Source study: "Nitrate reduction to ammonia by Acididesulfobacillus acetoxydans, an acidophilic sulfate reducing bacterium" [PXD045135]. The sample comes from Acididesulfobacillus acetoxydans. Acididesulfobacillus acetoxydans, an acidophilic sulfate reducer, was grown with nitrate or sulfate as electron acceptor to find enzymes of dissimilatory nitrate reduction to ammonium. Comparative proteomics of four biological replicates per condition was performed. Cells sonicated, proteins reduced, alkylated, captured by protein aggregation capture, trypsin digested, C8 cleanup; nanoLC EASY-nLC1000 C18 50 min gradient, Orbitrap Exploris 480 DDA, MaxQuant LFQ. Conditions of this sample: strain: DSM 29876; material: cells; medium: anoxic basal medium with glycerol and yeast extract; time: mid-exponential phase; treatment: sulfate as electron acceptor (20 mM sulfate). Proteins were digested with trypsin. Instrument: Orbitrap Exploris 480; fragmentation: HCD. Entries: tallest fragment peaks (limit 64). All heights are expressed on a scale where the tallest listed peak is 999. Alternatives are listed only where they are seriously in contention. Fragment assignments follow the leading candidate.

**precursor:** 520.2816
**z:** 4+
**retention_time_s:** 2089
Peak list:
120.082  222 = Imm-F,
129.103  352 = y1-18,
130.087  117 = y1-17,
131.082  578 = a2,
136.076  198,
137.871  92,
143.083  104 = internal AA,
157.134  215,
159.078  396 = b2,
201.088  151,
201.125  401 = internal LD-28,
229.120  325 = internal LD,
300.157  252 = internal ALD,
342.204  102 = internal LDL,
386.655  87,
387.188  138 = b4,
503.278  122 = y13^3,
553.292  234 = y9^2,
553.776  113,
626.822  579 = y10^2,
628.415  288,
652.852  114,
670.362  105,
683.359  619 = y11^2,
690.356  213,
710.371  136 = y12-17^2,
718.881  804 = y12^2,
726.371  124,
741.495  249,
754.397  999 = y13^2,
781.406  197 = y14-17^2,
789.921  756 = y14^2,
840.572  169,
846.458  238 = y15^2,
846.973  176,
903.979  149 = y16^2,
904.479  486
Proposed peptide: SALDLAAALFTARTDREEK
Estimated probability: 99%
Other contenders: none in contention
PTMs: none; Precursor mass error: +8.1 ppm; Backbone bonds with an ion: 9 of 18; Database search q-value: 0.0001; Protein match: DGC (DEACI_1462, A0A8S0WYJ3); Residues: 114-132; Protein's organism: Acididesulfobacillus acetoxydans; Neutral mass: 2077.097 Da; Order taken from the database: S1-A2, T11-K19